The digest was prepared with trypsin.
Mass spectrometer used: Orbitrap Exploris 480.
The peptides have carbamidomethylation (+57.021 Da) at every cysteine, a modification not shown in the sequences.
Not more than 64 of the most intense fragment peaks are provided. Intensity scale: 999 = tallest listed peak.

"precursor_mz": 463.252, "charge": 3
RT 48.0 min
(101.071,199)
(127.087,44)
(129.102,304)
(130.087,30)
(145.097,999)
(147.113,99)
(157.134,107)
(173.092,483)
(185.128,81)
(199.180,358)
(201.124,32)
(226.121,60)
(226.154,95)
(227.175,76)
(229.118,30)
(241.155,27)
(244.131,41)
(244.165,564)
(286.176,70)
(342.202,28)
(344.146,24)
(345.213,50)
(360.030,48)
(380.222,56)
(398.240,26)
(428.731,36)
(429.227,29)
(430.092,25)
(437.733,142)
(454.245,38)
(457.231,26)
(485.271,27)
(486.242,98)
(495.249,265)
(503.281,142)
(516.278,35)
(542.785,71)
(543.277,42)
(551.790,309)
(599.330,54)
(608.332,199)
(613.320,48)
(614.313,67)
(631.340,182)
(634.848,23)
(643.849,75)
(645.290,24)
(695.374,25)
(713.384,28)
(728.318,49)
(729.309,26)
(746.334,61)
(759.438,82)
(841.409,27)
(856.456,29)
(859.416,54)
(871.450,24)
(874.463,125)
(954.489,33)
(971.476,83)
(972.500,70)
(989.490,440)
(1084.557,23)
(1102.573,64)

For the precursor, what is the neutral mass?
It is 1386.734 Da, since (m/z − 1.00728) × 3 gives that value.

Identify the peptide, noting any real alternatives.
{"TALIDDKQSATPK": "99%"}

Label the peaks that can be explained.
a2 145.10 | y2 244.17 | b2 173.09 | y9 989.49 | internal LI-CO 199.18 | y10^2+ 551.79 | y1-H2O 129.10 | y9^2+ 495.25 | imm Q 101.07 | y11^2+ 608.33 | y6 631.34 | y8^2+ 437.73 | y5 503.28 | y8 874.46 | internal AL-CO 157.13 | y1 147.11 | y9-H2O^2+ 486.24 | y2-H2O 226.15 | y9-H2O 971.48 | y7 759.44 | internal AL 185.13 | internal LI 227.18 | y12^2+ 643.85 | y10-H2O^2+ 542.79 | b9 972.50 | b3 286.18 | y6-NH3 614.31 | y10 1102.57 | y7^2+ 380.22 | y11-H2O^2+ 599.33 | y3 345.21 | y10-NH3^2+ 543.28 | internal DK 244.13 | y8-H2O^2+ 428.73 | b9-H2O 954.49 | internal ID-CO 201.12 | y1-NH3 130.09 | internal ID 229.12 | y8-H2O 856.46 | internal LID 342.20 | y5-H2O 485.27 | internal LIDD 457.23 | y4-H2O 398.24 | internal IDD 344.15 | y10-H2O 1084.56 | y12-H2O^2+ 634.85

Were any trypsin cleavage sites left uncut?
1, after K7.

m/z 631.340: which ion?
At m/z 631.340 the ion is y6, which denotes the last 6 residues (QSATPK), charge 1+.